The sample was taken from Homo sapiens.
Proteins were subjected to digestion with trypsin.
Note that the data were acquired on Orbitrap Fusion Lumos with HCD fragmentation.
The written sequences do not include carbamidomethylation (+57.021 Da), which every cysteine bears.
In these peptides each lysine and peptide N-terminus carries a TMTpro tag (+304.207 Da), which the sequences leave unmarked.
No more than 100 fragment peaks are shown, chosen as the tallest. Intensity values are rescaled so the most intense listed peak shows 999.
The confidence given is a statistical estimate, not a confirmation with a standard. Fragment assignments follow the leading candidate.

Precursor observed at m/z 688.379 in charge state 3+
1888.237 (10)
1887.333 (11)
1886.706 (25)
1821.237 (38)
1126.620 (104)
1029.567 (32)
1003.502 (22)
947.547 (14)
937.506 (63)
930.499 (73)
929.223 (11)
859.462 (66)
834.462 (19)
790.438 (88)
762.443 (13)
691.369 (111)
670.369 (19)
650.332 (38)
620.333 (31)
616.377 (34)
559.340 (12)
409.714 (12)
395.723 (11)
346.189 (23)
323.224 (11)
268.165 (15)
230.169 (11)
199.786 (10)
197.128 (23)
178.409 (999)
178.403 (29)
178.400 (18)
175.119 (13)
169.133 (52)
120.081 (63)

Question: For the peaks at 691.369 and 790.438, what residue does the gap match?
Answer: The match is valine (V): gap 99.069, residue mass 99.068.

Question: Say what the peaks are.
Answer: imm. F = 120.081, y1 = 175.119, int. PVA = 268.165, y5 = 616.377, b4 = 620.333, b5 = 691.369, a6 = 762.443, b6 = 790.438, y8 = 859.462, y9 = 930.499, b7 = 937.506, y10 = 1029.567, y11 = 1126.620

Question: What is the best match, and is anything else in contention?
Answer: NGSGAVFPVAGADVQTLR 0.99

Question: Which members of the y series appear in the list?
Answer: y1, y5, y8, y9, y10 and y11.

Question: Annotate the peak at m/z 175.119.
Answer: Peak m/z 175.119 -> y1: the last residue (R), charge 1+.

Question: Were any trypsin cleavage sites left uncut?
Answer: Zero missed sites.